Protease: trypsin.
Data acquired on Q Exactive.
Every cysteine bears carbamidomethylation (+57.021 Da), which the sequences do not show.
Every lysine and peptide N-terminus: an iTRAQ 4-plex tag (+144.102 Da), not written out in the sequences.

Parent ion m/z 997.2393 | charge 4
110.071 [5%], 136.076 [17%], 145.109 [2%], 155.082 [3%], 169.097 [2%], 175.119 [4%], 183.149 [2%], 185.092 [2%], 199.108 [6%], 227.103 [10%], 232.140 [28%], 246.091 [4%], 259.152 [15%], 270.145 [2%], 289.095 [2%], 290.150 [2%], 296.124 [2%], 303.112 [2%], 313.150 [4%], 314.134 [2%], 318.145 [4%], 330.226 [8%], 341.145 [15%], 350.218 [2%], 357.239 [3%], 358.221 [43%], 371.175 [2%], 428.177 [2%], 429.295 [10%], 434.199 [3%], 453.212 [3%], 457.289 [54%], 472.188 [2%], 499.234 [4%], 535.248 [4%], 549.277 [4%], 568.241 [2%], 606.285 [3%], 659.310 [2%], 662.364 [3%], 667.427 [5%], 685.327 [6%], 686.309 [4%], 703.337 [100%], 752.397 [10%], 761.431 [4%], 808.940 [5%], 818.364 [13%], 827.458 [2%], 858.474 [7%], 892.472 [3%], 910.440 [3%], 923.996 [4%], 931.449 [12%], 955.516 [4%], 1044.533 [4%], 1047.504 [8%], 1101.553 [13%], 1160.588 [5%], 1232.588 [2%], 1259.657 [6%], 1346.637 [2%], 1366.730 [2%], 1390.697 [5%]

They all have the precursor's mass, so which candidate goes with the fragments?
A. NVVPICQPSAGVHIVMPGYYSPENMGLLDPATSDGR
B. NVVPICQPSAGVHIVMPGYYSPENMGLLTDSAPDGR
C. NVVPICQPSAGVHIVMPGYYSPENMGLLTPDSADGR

NVVPICQPSAGVHIVMPGYYSPENMGLLDPATSDGR, choice A. b and y ions matched: 23 for A, 19 for B and 19 for C.

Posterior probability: 99%
Matched peaks: 175.119 -> y(1), 232.140 -> y(2), 434.199 -> y(4), 535.248 -> y(5), 606.285 -> y(6), 703.337 -> y(7), 818.364 -> y(8), 931.449 -> y(9), 1044.533 -> y(10), 1101.553 -> y(11), 1232.588 -> y(12), 1346.637 -> y(13), 259.152 -> b(1), 358.221 -> b(2), 457.289 -> b(3), 667.427 -> b(5), 827.458 -> b(6), 955.516 -> b(7), 1366.730 -> b(12), 752.397 -> b(13)++, 808.940 -> b(14)++, 858.474 -> b(15)++, 923.996 -> b(16)++, 685.327 -> y(7)-H2O, 686.309 -> y(7)-NH3, 330.226 -> a(2), 429.295 -> a(3), 155.082 -> internal-PG, 169.097 -> internal-PA, 185.092 -> internal-PS, 199.108 -> internal-PE-CO, 227.103 -> internal-PE, 246.091 -> internal-NM, 270.145 -> internal-PAT, 289.095 -> internal-CQ, 296.124 -> internal-SPE-H2O, 303.112 -> internal-NMG, 313.150 -> internal-QPS, 314.134 -> internal-SPE, 318.145 -> internal-PGY, 341.145 -> internal-PEN, 350.218 -> internal-VHI, 371.175 -> internal-PIC, 428.177 -> internal-SPEN, 472.188 -> internal-PENM, 499.234 -> internal-PICQ, 549.277 -> internal-PSAGVH, 568.241 -> internal-PGYYS, 110.071 -> imm(H), 136.076 -> imm(Y), 145.109 -> cleaved tag